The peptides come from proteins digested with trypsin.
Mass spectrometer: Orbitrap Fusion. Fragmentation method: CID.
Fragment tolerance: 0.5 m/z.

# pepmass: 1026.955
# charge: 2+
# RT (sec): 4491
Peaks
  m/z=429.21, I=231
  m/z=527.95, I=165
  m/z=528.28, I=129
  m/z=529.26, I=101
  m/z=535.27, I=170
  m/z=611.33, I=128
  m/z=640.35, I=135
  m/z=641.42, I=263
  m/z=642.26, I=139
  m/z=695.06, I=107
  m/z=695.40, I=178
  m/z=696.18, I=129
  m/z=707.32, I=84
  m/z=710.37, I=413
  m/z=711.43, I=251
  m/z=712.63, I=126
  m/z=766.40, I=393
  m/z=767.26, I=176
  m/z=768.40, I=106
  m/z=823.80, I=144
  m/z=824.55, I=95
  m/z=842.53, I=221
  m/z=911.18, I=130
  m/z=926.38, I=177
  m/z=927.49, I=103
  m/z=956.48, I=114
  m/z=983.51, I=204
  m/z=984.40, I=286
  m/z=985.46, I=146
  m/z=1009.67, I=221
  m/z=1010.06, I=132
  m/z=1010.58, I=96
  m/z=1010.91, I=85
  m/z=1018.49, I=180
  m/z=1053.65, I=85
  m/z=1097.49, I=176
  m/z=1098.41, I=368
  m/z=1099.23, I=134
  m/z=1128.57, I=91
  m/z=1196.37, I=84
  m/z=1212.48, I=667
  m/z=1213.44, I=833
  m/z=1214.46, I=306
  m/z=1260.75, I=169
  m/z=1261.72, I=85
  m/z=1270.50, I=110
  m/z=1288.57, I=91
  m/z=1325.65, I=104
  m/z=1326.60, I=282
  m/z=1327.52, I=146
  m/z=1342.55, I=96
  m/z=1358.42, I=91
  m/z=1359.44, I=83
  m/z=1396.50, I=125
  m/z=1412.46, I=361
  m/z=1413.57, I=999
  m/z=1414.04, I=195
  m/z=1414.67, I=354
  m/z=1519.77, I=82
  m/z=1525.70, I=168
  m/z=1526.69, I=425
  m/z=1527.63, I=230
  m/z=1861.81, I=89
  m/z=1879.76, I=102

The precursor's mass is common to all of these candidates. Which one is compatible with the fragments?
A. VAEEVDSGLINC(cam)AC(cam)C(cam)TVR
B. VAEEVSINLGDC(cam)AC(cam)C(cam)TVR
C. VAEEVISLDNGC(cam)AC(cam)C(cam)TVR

C - VAEEVISLDNGC(cam)AC(cam)C(cam)TVR. Count the b and y ions that match: 8 for A, 11 for B and 15 for C.

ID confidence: 99%
Explained peaks:
535.27 y4
695.40 y5 +C(cam)
766.40 y6 +A
926.38 y7 +C(cam)
983.51 y8 +G
1097.49 y9 +N
1212.48 y10 +D
1325.65 y11 +L
1412.46 y12 +S
1525.70 y13 +I
429.21 b4
528.28 b5 +V
641.42 b6 +I
956.48 b9 +SLD
710.37 b7-H2O
1053.65 b10-NH3
1861.81 b17-NH3
642.26 b6 13C
711.43 b7-H2O 13C
767.26 y6 13C
927.49 y7 13C